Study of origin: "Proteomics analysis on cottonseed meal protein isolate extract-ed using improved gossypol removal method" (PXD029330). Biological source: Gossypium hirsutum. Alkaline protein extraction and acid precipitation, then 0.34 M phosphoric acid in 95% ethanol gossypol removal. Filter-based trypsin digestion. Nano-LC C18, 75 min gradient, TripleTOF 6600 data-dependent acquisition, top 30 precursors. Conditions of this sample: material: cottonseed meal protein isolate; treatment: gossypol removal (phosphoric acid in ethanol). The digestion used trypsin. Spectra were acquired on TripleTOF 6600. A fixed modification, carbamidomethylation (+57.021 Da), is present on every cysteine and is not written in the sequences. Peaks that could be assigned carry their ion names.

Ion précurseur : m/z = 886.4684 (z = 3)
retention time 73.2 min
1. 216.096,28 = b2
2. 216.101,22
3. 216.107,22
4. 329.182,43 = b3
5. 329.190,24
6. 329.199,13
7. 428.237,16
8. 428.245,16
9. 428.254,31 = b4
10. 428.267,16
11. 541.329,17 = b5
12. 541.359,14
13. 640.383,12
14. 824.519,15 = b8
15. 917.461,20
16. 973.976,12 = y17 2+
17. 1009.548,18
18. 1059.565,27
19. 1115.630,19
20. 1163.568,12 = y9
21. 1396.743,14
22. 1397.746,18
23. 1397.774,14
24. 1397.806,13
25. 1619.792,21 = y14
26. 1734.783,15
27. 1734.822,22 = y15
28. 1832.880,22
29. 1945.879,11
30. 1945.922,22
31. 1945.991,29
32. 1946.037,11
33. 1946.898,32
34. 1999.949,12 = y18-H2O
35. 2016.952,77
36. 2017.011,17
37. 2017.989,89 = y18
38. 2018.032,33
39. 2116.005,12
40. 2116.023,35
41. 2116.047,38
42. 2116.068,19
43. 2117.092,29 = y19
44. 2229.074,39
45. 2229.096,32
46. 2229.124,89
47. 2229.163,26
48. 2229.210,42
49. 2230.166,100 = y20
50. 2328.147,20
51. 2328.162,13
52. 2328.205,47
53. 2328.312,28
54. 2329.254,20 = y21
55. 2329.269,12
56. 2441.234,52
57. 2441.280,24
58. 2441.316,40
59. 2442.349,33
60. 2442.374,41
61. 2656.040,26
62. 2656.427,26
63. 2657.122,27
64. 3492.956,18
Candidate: SQLVLVALVDVGNDANQLDENFRK
Match confidence: high
Chemical formula: C115H189N33O39; Calculated mass: 2656.3820 Da; Precursor error: +0.5 ppm; Bonds covered: 10 of 23; Neutral mass: 2656.383 Da; Order not shown by the fragments: S1-Q2, V11-A15, N16-K24